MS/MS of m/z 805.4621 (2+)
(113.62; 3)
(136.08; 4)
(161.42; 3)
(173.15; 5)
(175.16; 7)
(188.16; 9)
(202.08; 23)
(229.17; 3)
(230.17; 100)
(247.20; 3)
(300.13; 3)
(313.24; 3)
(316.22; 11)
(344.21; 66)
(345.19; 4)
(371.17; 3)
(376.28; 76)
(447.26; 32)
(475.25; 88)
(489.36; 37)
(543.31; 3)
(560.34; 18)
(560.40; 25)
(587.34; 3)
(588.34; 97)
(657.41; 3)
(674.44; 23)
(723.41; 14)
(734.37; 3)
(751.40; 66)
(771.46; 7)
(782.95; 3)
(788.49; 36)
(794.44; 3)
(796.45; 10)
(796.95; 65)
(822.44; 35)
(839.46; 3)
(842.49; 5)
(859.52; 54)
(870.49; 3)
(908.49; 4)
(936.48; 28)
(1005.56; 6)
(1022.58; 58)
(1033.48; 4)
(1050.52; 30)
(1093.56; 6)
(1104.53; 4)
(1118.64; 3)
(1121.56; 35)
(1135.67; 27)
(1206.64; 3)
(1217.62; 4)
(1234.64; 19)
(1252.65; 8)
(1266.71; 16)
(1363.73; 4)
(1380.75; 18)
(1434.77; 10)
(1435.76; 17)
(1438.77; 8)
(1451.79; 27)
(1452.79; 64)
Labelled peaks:
- y1 +K(+229.16), 376.28
- y2 +L, 489.36
- y3 +A, 560.40
- y4 +N, 674.44
- y5 +N, 788.49
- y6 +A, 859.52
- y7 +Y, 1022.58
- y8 +L, 1135.67
- y9 +M, 1266.71
- b1 +(+229.16)-N, 344.21
- b2 +M, 475.25
- b3 +L, 588.34
- b4 +Y, 751.40
- b5 +A, 822.44
- b6 +N, 936.48
- b7 +N, 1050.52
- b8 +A, 1121.56
- b9 +L, 1234.64
- y4-NH3, 657.41
- y5-NH3, 771.46
- y6-NH3, 842.49
- y7-NH3, 1005.56
- y8-NH3, 1118.64
- b4-NH3, 734.37
- b8-NH3, 1104.53
- b9-NH3, 1217.62
- a1, 316.22
- a2, 447.26
- a3, 560.34
- a4, 723.41
- a5, 794.44
- a6, 908.49
- a8, 1093.56
- a9, 1206.64
- parent-H2O++, 796.45
- parent-NH3++, 796.95
- int(ANN), 300.13
- int(ANNA), 371.17
- Y immonium, 136.08
- intact tag, 230.17
Top hit: (+229.16)-NMLYANNALK(+229.16)
Conf.: confident, 99%
Theoretical neutral mass: 1608.9063 Da; Error: +2.1 ppm; Bonds covered: 9 of 9; Precursor neutral mass: 1608.910 Da

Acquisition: The origin of the sample is Chryseobacterium sp. P567. Sample conditions: strain: WX1; material: cells; time: 24 h; medium: doxycycline degradation medium. enzyme=trypsin. Mass spectrometer: Orbitrap Exploris 480. Fragmentation method: HCD.